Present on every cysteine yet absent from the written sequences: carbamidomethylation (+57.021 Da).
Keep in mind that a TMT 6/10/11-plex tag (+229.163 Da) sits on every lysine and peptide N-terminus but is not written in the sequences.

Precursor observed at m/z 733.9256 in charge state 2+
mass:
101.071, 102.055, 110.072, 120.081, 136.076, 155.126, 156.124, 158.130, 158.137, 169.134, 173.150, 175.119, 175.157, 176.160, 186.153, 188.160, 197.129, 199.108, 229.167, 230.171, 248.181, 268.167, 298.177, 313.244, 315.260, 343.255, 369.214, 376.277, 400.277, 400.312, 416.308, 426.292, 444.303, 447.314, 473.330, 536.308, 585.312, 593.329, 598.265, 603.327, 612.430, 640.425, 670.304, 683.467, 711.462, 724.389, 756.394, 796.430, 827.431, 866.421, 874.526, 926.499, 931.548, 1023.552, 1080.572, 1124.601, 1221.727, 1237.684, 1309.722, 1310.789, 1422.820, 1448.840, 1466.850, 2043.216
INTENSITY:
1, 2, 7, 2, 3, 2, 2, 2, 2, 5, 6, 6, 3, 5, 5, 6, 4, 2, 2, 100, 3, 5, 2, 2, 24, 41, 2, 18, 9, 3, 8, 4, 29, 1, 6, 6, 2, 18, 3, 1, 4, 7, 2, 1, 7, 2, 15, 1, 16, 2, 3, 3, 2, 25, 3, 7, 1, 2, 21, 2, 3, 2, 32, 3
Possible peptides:
#1 LTPVAYGCK - 99%
Error: -0.1 ppm | Matched intensity: 76% | Precursor neutral mass: 1465.837 Da
Explained peaks:
  230.171 intact tag
  343.255 b1
  1466.850 parent
  444.303 b2
  1023.552 y7
  315.260 a1
  593.329 y3
  376.277 y1
  827.431 y5
  756.394 y4
  416.308 a2
  1124.601 y8
  711.462 b5
  640.425 b4
  536.308 y2
  169.134 internal PV-CO
  268.167 internal PVA
  197.129 internal PV
  612.430 a4
  426.292 b2-H2O
  136.076 imm Y
  874.526 b6
  926.499 y6
  199.108 internal TP
  298.177 internal TPV
  369.214 internal TPVA
  931.548 b7
  683.467 a5

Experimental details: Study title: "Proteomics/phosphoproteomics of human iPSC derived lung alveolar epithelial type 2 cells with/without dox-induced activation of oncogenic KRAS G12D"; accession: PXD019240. Biological source: Homo sapiens. Experimental condition: strain: iPSC line with NKX2-1 GFP and SFTPC tdTomato reporters; material: iPSC-derived alveolar epithelial type 2 cells; genotype: doxycycline-inducible KRAS G12D in AAVS1; extract: whole proteome; tmt mix: doxycycline vs vehicle. Proteins were cut into peptides with trypsin. Source instrument: Q Exactive HF-X. Where isotope peaks gave a fragment's charge, it was converted to its singly charged m/z.